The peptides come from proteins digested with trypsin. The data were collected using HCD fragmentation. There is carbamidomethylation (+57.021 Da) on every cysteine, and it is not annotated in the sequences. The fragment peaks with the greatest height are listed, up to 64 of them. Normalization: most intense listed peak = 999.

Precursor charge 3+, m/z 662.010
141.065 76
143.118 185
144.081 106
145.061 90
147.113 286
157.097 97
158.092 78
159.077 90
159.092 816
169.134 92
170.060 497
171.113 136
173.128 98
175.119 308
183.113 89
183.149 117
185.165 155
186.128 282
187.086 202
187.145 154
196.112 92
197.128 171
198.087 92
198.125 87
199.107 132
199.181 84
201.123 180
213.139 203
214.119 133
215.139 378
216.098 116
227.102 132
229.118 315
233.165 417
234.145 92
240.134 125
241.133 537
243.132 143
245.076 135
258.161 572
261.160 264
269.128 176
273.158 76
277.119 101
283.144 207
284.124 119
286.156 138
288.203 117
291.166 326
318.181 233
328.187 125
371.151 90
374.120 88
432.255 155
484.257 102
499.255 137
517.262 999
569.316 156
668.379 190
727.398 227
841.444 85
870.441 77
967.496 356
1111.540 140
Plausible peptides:
1) FLGVGLASGAGSPSDVHSLGR [90%]
PTMs: none
Intensity explained: 19%
Bonds covered: 9 of 20
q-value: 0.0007
Order taken from the database: F1-L2, V4-A10, G11-S12, S14-D15, S18-G20
Peaks accounted for:
158.09	y1-17
175.12	y1
233.17	a2
261.16	b2
318.18	b3
432.26	y4
569.32	y5
668.38	y6
870.44	y8
967.50	y9
1111.54	y11
Likely interfering peptide: WVEILDEEKNPIPEGSK, charge 3, m/z 661.67; its peaks: y1 147.11, y2 234.15, b2 286.16, y3 291.17, y5 517.26, y7 727.40, y8 841.44